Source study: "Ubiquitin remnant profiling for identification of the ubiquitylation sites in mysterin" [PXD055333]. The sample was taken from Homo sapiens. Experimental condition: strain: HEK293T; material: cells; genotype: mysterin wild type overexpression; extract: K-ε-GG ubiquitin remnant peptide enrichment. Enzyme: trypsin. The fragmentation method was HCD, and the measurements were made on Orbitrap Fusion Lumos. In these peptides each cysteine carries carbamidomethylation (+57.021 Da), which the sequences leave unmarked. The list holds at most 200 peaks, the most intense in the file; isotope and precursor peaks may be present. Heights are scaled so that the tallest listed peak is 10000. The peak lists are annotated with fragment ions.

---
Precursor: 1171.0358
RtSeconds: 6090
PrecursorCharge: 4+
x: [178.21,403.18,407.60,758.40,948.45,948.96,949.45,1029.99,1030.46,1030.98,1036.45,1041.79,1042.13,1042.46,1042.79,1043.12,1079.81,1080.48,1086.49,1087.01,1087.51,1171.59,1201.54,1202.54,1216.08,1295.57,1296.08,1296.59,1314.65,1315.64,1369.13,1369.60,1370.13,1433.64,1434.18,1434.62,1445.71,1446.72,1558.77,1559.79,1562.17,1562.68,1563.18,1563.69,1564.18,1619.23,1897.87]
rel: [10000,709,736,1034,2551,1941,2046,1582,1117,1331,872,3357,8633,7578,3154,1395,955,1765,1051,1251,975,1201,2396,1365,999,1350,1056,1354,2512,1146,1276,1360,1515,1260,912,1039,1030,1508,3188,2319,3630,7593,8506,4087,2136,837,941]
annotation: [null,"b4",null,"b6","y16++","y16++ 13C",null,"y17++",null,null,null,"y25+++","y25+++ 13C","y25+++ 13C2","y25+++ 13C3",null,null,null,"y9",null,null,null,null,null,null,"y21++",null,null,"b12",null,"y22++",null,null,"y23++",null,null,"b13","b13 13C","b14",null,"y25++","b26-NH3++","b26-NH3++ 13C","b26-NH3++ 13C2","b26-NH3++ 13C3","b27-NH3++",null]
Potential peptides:
1. SLSDIK[GG]GAADEIMLPCEFCEELYPEELLIDHQTSCNPSR, probability 0.90
Elemental formula: C198H310N52O71S4
Precursor error: +0.3 ppm
Species: Homo sapiens
Neutral mass: 4680.114 Da
Residues the ladder does not order: S1-D4, I5-K6, G7-I12, P15-C16, C19-L22, P24-D30, H31-R39